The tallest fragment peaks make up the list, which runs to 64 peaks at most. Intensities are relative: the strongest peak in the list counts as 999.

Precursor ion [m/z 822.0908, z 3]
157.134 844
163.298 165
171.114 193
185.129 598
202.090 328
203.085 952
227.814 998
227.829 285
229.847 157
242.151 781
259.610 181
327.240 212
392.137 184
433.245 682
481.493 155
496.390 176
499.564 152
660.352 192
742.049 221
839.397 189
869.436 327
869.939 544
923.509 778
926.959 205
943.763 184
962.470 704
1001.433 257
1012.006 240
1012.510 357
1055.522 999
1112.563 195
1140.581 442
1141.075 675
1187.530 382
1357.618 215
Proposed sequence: ALGLSVADAQAARDSDPAKGHPGFL [fairly high, 90%]
PTMs: none; Elemental formula: C107H170N32O35; Monoisotopic mass: 2463.2506 Da; Precursor mass error: -0.0 ppm; Cleavages seen: 9 of 24; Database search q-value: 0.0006; Measured neutral mass: 2463.251 Da; Stretches of unproven order: A1-L2, A9-D16, P17-H21, P22-L25
Marked peaks: y4 = 433.245; y9 = 923.509; y17^2 = 869.436; y18^2 = 926.959; y19^2 = 962.470; y20^2 = 1012.006; y21^2 = 1055.522; y23^2 = 1140.581; b2 = 185.129; b3 = 242.151; a2 = 157.134; internal LG = 171.114; y17^2 iso1 = 869.939; y20^2 iso1 = 1012.510; y23^2 iso1 = 1141.075

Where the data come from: Enzyme: trypsin. The instrument was Orbitrap Exploris 240.